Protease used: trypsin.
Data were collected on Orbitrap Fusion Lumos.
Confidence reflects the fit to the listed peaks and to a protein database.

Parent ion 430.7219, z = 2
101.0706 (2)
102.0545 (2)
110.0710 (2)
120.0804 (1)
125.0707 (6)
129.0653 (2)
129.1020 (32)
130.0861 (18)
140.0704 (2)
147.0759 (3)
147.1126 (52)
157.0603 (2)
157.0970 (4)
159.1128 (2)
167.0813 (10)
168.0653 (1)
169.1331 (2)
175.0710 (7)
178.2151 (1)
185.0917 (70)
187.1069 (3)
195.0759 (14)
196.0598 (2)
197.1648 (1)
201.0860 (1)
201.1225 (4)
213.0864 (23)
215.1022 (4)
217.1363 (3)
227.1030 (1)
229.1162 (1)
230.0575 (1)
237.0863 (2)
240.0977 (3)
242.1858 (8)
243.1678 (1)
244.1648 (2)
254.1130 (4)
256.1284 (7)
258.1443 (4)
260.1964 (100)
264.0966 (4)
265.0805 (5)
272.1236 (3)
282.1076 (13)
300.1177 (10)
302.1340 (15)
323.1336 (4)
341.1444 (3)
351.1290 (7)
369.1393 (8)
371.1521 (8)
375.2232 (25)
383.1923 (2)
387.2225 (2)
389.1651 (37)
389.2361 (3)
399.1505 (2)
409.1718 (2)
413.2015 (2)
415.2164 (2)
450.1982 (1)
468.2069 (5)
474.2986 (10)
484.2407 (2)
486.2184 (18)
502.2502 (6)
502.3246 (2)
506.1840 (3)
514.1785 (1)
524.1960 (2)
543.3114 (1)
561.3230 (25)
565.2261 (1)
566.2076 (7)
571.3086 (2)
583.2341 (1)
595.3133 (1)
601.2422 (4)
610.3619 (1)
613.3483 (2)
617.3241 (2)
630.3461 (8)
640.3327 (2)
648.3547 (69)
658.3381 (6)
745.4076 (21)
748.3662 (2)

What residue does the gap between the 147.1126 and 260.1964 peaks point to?
The gap equals 113.0838 and corresponds to leucine or isoleucine (L/I), which has a residue mass of 113.0841.

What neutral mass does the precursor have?
A neutral mass of 859.429 Da follows from (m/z − 1.00728) × 2.

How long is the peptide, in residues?
The peptide has 8 residues.

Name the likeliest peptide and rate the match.
  DPSSVDIK: 0.99

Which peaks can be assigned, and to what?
[(147.1126, "y1"), (260.1964, "y2"), (375.2232, "y3"), (561.3230, "y5"), (648.3547, "y6"), (745.4076, "y7"), (213.0864, "b2"), (300.1177, "b3"), (486.2184, "b5"), (601.2422, "b6"), (129.1020, "y1-H2O"), (130.0861, "y1-NH3"), (242.1858, "y2-H2O"), (243.1678, "y2-NH3"), (543.3114, "y5-H2O"), (630.3461, "y6-H2O"), (195.0759, "b2-H2O"), (282.1076, "b3-H2O"), (369.1393, "b4-H2O"), (468.2069, "b5-H2O"), (583.2341, "b6-H2O"), (185.0917, "a2"), (272.1236, "a3"), (147.0759, "SS-CO internal"), (157.0603, "SS-H2O internal"), (159.1128, "SV-CO internal"), (175.0710, "SS internal"), (187.1069, "SV internal"), (201.1225, "DI-CO internal"), (215.1022, "VD internal"), (229.1162, "DI internal"), (302.1340, "SVD internal"), (389.1651, "SSVD internal"), (415.2164, "SVDI internal")]

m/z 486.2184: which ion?
The identity of the m/z 486.2184 peak is b5: the first 5 residues (DPSSV), charge 1+.